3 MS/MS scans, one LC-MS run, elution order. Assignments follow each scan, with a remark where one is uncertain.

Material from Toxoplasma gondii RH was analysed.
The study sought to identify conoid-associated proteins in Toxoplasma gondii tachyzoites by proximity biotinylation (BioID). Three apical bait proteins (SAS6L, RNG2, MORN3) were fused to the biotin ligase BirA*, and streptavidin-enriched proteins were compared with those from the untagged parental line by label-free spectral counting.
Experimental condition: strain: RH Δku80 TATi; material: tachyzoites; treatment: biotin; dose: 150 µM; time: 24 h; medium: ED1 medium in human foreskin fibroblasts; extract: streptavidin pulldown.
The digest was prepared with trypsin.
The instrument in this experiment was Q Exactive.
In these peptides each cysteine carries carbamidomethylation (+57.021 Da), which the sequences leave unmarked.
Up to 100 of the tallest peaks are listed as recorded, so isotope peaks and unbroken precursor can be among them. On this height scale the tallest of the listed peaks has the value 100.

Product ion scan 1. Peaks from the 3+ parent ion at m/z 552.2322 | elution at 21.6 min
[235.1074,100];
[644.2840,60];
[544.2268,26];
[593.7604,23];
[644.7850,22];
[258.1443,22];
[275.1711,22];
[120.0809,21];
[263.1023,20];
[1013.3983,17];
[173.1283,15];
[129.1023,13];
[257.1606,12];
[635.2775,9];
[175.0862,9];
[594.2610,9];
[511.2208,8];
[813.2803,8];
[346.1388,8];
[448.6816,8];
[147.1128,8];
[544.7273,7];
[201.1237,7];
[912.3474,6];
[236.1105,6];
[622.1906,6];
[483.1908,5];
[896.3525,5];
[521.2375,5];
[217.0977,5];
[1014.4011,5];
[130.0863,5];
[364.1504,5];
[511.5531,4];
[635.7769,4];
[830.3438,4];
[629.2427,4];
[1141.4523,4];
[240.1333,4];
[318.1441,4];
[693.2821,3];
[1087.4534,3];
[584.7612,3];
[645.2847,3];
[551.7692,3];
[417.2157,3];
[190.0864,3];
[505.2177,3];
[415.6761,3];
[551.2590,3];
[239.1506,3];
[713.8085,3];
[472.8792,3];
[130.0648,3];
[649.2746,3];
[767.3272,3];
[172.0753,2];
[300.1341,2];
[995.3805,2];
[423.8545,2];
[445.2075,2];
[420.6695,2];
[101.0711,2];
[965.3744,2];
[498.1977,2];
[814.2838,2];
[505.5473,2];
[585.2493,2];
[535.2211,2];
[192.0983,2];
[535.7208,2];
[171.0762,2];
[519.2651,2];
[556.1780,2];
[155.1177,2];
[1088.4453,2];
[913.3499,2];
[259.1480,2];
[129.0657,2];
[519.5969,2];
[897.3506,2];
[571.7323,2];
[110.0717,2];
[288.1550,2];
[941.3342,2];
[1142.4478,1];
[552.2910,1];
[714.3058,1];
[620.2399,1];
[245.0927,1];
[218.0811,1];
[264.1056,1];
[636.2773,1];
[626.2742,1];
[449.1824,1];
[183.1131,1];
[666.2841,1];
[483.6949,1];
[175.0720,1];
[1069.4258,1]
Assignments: nothing assigned
Match: no peptide assigned

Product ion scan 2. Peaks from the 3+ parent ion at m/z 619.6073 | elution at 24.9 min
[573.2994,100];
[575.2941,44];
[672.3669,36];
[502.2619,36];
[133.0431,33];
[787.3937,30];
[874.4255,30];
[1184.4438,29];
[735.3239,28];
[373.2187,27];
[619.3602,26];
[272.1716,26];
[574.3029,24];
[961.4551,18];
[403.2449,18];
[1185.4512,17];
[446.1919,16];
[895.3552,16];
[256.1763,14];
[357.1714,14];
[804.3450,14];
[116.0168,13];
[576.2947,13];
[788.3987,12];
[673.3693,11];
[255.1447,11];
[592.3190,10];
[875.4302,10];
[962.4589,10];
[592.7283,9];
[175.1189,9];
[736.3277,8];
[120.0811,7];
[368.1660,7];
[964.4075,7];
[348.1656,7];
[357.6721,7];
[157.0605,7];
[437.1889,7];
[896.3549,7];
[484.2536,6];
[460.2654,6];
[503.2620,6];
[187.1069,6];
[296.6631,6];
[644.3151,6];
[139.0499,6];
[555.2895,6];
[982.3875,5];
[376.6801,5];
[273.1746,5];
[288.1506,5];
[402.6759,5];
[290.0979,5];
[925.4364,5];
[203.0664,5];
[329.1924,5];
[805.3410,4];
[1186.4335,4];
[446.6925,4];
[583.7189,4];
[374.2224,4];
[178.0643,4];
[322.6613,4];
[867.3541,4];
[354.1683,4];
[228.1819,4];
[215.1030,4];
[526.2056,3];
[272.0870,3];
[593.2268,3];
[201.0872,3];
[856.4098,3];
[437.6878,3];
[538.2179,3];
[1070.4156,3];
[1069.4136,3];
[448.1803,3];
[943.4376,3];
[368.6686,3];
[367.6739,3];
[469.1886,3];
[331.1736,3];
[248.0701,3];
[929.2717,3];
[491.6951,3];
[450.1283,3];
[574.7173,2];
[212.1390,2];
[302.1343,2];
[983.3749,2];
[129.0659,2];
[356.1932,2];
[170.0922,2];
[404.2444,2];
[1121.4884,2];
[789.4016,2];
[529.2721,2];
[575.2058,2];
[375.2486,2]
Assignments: nothing assigned
Match: unidentified

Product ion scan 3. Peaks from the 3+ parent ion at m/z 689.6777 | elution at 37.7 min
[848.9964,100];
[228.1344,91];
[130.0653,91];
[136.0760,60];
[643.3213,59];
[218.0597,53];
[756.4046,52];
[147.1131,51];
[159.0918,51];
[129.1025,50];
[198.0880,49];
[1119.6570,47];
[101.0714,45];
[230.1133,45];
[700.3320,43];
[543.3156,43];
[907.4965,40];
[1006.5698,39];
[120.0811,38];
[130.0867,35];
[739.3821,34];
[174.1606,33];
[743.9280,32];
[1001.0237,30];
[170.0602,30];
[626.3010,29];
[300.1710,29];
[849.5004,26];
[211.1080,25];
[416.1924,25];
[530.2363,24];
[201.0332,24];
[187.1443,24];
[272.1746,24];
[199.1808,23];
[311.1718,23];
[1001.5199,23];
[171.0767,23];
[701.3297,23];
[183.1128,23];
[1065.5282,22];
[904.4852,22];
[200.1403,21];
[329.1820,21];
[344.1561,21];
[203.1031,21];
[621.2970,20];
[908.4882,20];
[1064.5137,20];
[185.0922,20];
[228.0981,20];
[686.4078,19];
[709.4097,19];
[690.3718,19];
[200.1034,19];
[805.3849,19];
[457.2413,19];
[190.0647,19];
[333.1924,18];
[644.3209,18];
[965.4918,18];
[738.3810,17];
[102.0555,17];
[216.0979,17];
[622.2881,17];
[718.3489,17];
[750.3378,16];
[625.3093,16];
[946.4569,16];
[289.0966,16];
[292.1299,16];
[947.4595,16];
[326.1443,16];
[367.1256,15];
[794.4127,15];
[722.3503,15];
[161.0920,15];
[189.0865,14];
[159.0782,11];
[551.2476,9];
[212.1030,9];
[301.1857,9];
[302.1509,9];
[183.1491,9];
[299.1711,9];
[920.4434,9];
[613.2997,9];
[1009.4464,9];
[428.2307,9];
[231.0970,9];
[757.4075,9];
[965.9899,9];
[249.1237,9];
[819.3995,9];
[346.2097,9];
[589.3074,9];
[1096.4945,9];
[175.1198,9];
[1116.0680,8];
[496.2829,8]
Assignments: nothing assigned
Match: no peptide assigned